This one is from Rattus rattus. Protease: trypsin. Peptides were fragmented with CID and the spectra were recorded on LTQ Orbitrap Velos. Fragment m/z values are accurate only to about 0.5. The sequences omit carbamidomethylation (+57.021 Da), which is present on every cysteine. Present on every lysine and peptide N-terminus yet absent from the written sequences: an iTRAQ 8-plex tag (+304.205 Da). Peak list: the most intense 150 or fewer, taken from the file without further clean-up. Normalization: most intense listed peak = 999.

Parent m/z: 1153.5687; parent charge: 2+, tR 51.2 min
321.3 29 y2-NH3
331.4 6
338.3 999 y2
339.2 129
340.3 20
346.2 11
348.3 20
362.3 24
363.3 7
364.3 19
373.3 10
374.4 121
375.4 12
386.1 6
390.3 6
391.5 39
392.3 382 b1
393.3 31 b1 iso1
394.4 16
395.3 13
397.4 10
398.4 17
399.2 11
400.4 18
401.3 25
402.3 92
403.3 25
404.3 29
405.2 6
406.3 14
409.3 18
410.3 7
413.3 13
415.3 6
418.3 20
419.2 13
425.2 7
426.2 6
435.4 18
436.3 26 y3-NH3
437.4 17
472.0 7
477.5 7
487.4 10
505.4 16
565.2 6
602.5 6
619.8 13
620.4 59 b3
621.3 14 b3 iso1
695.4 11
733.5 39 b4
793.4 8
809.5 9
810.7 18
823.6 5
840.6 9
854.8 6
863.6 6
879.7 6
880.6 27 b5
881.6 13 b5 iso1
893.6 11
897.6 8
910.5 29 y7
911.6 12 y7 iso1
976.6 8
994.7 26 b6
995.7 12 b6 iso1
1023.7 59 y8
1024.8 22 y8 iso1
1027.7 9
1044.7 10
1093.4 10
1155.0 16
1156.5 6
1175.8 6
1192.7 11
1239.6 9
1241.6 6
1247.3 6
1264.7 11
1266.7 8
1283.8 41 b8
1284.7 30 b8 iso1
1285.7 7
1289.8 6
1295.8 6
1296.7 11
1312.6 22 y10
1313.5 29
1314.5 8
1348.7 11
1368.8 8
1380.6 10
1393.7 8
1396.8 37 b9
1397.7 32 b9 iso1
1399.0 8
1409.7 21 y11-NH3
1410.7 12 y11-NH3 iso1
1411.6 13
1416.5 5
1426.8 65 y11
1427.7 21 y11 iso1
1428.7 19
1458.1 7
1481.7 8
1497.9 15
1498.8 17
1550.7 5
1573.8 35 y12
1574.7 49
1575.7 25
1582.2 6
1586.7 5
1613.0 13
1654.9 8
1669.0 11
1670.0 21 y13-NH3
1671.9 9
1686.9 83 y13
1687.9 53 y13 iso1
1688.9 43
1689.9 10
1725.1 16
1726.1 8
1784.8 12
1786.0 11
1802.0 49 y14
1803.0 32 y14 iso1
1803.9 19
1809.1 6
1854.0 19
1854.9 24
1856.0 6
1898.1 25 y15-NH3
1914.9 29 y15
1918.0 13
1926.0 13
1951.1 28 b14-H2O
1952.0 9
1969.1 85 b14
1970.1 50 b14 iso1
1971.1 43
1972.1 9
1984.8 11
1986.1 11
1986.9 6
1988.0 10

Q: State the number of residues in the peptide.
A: It has 16 residues.

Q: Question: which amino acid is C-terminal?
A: R, that is, arginine.

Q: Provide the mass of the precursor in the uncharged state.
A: From (m/z − 1.00728) × 2 we get 2305.123 Da.

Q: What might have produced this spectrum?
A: SLDLFNCEITNLEDYR
Probability correct: 0.99
Competing matches: none found

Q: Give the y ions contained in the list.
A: y2, y7, y8, y10, y11, y12, y13, y14 and y15.

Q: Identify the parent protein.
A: Acidic leucine-rich nuclear phosphoprotein 32 family member E (Anp32e, Q5XIE0, Rattus norvegicus), residues 117 to 132.

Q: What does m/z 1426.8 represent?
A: The peak at m/z 1426.8 is y11: the last 11 residues (NCEITNLEDYR), charge 1+.

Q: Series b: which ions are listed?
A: b1, b3, b4, b5, b6, b8, b9 and b14.